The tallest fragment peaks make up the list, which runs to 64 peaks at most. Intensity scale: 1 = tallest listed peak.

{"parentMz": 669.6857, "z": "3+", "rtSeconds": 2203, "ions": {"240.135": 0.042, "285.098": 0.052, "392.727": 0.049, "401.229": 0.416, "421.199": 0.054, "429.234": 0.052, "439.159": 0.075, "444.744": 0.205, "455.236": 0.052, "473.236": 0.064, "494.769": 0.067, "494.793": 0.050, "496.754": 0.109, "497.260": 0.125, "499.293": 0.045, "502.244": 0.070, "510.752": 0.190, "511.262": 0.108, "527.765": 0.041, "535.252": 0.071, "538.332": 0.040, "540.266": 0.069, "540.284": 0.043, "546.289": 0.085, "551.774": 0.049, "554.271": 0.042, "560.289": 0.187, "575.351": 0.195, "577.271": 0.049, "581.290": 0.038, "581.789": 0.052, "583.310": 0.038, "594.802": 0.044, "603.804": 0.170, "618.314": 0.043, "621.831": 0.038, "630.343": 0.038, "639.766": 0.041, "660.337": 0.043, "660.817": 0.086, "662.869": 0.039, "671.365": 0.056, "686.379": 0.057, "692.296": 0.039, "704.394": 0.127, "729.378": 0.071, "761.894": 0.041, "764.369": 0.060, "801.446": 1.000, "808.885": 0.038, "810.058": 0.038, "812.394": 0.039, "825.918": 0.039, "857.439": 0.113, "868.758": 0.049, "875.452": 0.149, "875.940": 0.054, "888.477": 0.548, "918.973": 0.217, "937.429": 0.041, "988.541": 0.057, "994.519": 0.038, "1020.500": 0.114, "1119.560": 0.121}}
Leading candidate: [Carbamidomethyl]-LSVEKDQYVSPETVTVR (prob. 0.80)
Peak assignments:
575.351,y5
704.394,y6
801.446,y7
401.229,y7++
888.477,y8
444.744,y8++
825.918,y14++
875.452,y15++
918.973,y16++
729.378,b6
857.439,b7
1020.500,b8
510.752,b8++
1119.560,b9
560.289,b9++
603.804,b10++
686.379,y6-H2O
240.135,b2-H2O
502.244,b8-NH3++
551.774,b9-NH3++
594.802,b10-H2O++
535.252,int(KDQY)

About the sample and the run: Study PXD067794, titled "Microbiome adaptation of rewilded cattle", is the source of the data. Material from Bos taurus was analysed. Microbial cells washed off faeces with tert-butanol/Tween buffer, bead-beaten in SDS lysis buffer, cleaned by SDS-PAGE, in-gel trypsin digestion; nano-LC-MS/MS on a timsTOF Pro. Sample details: material: feces; setting: rewilded free-ranging herd, forest and coastal foraging; extract: microbial cell protein, in-gel tryptic digest. Proteins were subjected to digestion with trypsin. Source instrument: timsTOF Pro.